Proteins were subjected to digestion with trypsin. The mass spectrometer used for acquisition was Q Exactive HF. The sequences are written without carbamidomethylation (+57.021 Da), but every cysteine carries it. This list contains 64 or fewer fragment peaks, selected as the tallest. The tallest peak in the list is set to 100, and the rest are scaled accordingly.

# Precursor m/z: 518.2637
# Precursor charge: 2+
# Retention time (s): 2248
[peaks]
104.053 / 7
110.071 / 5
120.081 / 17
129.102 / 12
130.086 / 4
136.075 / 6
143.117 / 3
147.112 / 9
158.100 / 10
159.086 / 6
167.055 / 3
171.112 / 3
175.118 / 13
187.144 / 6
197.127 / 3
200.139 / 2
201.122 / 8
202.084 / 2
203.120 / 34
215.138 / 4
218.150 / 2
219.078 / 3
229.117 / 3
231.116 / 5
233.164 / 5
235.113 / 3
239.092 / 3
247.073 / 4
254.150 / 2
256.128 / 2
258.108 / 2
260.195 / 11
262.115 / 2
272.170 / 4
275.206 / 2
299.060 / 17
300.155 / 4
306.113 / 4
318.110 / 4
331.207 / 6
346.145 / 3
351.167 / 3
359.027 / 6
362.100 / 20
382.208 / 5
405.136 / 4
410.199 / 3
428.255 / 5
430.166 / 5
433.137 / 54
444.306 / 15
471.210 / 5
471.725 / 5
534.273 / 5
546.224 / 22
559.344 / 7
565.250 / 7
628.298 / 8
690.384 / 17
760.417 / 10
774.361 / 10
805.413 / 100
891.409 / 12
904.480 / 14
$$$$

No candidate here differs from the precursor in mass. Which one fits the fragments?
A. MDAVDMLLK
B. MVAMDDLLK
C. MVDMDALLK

(C)

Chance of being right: 99%
Peak labels: 104.053 [immonium M], 129.102 [y1-H2O], 130.086 [y1-NH3], 147.112 [y1], 203.120 [a2], 231.116 [b2], 260.195 [y2], 300.155 [int. DAL], 318.110 [int. MDA], 346.145 [b3], 362.100 [int. DMD], 433.137 [int. DMDA], 559.344 [y5], 690.384 [y6], 805.413 [y7], 904.480 [y8]